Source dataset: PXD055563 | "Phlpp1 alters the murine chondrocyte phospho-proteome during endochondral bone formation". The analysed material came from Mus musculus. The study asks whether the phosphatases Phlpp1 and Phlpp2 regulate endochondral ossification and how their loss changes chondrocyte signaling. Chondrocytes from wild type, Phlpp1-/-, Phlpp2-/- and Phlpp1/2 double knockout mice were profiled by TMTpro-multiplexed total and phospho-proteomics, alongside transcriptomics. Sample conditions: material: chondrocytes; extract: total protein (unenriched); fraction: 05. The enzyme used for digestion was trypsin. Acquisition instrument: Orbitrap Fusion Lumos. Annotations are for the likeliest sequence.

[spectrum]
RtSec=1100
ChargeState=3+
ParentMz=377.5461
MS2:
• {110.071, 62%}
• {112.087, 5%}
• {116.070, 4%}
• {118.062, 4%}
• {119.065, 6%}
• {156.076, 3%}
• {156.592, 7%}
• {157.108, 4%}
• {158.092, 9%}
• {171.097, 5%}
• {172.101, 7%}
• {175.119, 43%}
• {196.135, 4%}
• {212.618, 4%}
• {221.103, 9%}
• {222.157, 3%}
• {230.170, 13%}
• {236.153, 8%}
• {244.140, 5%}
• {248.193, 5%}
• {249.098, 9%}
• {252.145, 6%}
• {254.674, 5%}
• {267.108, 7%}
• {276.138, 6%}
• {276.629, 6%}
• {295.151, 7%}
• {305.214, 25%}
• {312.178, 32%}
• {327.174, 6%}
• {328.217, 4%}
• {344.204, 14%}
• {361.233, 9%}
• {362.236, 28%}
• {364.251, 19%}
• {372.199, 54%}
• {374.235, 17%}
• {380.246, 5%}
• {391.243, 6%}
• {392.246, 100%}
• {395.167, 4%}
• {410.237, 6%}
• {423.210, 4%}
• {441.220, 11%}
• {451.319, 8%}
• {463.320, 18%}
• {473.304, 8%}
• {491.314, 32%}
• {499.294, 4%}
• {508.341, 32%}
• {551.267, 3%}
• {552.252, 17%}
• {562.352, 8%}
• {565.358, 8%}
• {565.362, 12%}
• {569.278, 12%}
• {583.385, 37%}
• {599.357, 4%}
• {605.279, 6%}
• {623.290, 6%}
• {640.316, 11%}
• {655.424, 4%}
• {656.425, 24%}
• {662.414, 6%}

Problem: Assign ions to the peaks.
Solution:
110.071,H immonium
112.087,R-NH3 immonium
156.592,y2++
157.108,y1-H2O
158.092,y1-NH3
175.119,y1
249.098,internal EH-H2O
267.108,internal EH
276.138,y4-H2O++
276.629,y4-NH3++
295.151,y2-NH3
305.214,intact tag
312.178,y2
364.251,a1
392.246,b1
395.167,internal QEH
423.210,y3-H2O
441.220,y3
463.320,a2
473.304,b2-H2O
491.314,b2
551.267,y4-H2O
552.252,y4-NH3
562.352,b3
569.278,y4
623.290,y5-NH3
640.316,y5

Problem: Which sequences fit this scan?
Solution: [TMTpro]-SVAQEHR
Estimated confidence: 0.99

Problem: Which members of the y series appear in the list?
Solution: y1, y2, y3, y4 and y5.

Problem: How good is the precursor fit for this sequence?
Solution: Theoretical m/z = 377.5461, thus error = 0.0 ppm.

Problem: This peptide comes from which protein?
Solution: Cingulin-like protein 1 (Cgnl1, Q6AW69), residues 430 to 436.

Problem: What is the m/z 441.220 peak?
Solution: m/z 441.220 corresponds to y3, i.e. the last 3 residues (EHR), charge 1+.